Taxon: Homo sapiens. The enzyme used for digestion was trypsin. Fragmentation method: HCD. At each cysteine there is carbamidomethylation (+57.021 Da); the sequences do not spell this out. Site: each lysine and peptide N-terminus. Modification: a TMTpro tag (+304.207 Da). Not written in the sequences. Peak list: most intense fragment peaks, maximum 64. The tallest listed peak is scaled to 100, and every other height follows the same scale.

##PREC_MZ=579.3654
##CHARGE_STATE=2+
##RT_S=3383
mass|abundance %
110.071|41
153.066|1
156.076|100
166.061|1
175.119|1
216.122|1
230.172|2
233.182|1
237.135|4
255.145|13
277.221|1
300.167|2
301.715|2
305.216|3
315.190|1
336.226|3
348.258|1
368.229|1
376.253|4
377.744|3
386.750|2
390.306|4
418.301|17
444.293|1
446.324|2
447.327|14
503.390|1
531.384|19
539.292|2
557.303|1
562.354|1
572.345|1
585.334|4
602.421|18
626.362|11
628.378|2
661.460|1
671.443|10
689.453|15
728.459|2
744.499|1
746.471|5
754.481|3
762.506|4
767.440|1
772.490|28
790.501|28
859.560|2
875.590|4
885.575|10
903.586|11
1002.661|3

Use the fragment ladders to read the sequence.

The precursor appears at m/z 579.3654 with charge 2+; its neutral mass is 1156.716 Da.

Reading from the C-terminal end, the y series starts at water plus a proton (19.018):
y1 156.076: +137.058 = H
y2 255.145: +99.069 = V
y3 368.229: +113.084 = L/I
From the last y ion up to MH+: 789.49 = an open gap

Beginning at a proton (1.007), read the b ions from the N-terminus:
b1 418.301: +417.294 = L/I with the terminal +304.21
b2 531.384: +113.083 = L/I
b3 602.421: +71.037 = A
b4 689.453: +87.032 = S
b5 790.501: +101.048 = T
b6 903.586: +113.085 = L/I
b7 1002.661: +99.075 = V
From the end of the b ladder to the whole peptide (MH+, less water): 137.05 = H

Assigned peptide LLASTLVH, theoretical mass 1156.714 Da. The ladders do not distinguish L from I.

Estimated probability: 0.99
Explained peaks: y1 = 156.076; immonium H = 110.071; b5 = 790.501; b5-H2O = 772.490; b2 = 531.384; b3 = 602.421; b1 = 418.301; b4 = 689.453; y2 = 255.145; b6 = 903.586; b6-H2O = 885.575; b4-H2O = 671.443; a6 = 875.590; a5 = 762.506; a1 = 390.306; y2-H2O = 237.135; tag ion = 305.216; b7 = 1002.661; a2 = 503.390; y3 = 368.229; a4 = 661.460